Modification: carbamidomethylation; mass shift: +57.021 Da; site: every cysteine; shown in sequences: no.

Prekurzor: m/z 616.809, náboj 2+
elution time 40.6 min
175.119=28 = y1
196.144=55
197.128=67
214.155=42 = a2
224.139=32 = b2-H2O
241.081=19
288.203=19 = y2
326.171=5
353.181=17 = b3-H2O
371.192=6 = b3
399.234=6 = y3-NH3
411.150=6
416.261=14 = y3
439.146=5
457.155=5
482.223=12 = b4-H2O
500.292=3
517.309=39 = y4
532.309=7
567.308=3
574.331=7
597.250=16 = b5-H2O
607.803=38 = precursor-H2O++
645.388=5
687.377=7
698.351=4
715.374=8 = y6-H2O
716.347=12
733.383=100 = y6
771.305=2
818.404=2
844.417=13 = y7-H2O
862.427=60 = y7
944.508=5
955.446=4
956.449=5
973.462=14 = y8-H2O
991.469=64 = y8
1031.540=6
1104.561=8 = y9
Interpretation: QLEEN[Deamidated]TTQLR (strong)
Mods: deamidation on N5
Molecular formula: C50H85N15O21
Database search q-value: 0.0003
Species: Salmo salar
Stretches of unproven order: N5-T6

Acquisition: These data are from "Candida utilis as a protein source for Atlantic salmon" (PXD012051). Species: Salmo salar. Sample conditions: material: blood plasma. Digestion enzyme: trypsin. These spectra were measured on Q Exactive.